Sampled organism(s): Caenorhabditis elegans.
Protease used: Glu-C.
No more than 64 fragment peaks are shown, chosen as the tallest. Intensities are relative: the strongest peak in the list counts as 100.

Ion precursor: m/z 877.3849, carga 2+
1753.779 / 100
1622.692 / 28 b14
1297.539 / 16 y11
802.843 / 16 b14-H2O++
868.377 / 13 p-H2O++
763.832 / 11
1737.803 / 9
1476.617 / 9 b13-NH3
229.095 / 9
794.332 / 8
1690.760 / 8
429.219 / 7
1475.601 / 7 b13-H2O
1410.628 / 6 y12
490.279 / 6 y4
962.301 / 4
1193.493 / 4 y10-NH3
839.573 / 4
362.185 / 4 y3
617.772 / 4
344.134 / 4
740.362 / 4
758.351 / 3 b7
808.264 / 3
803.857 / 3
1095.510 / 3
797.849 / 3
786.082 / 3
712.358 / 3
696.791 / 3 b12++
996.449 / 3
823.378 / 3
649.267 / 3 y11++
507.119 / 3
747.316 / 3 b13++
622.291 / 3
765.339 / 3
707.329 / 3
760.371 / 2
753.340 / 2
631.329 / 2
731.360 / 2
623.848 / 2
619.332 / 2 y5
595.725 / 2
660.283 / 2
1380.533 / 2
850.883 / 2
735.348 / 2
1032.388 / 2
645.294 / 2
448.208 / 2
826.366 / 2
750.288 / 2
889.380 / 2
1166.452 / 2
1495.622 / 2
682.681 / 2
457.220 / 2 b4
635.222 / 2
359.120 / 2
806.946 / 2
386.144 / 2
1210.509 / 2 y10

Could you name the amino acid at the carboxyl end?
Leucine or isoleucine, symbol L/I.

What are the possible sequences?
DIDLSDVDM[Oxidation]DEKTEL (99%)

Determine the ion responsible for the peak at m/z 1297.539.
It is y11 at m/z 1297.539: the last 11 residues (SDVDMDEKTEL), charge 1+.